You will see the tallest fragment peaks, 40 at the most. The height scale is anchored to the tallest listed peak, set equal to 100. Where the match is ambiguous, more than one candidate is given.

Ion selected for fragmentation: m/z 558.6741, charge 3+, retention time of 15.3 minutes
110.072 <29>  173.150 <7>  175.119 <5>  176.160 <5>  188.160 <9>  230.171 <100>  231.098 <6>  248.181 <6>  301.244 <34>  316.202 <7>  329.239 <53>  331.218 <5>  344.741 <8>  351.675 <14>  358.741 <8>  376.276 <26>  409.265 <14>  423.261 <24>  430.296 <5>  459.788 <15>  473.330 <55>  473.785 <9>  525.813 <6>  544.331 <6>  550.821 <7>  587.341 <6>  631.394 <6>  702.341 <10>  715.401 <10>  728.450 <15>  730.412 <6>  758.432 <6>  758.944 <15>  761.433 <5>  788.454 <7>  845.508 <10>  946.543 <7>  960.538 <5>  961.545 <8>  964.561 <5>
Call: (+229.16)-K(+229.16)EETPGTPK(+229.16)
Probability correct: 99%
Calculated mass: 1672.9968 Da
Precursor mass error: +2.2 ppm
Share of listed intensity explained: 46%
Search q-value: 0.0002
Protein: Translocation protein SEC62 (SEC62, Q99442)
Location: 152-160
Organism: Homo sapiens
Neutral mass: 1673.000 Da
Marked peaks:
110.072 <29> [n/a]  173.150 <7> [n/a]  175.119 <5> [n/a]  176.160 <5> [n/a]  188.160 <9> [n/a]  230.171 <100> [cleaved tag]  231.098 <6> [n/a]  248.181 <6> [n/a]  301.244 <34> [n/a]  316.202 <7> [y4²⁺]  329.239 <53> [n/a]  331.218 <5> [n/a]  344.741 <8> [n/a]  351.675 <14> [n/a]  358.741 <8> [b2²⁺]  376.276 <26> [y1]  409.265 <14> [n/a]  423.261 <24> [b3²⁺]  430.296 <5> [n/a]  459.788 <15> [n/a]  473.330 <55> [y2]  473.785 <9> [b4²⁺]  525.813 <6> [n/a]  544.331 <6> [n/a]  550.821 <7> [b6²⁺]  587.341 <6> [n/a]  631.394 <6> [y4]  702.341 <10> [n/a]  715.401 <10> [n/a]  728.450 <15> [y5]  730.412 <6> [n/a]  758.432 <6> [n/a]  758.944 <15> [n/a]  761.433 <5> [n/a]  788.454 <7> [n/a]  845.508 <10> [b3]  946.543 <7> [n/a]  960.538 <5> [n/a]  961.545 <8> [n/a]  964.561 <5> [n/a]

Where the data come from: The sample originates from Homo sapiens. Sample conditions: run type: fraction series; material: synovial tissue; mixed groups: rheumatoid arthritis pools and osteoarthritis pools; extract: high pH reversed-phase peptide fraction. Proteins were subjected to digestion with trypsin. Which instrument and fragmentation? Q Exactive and HCD.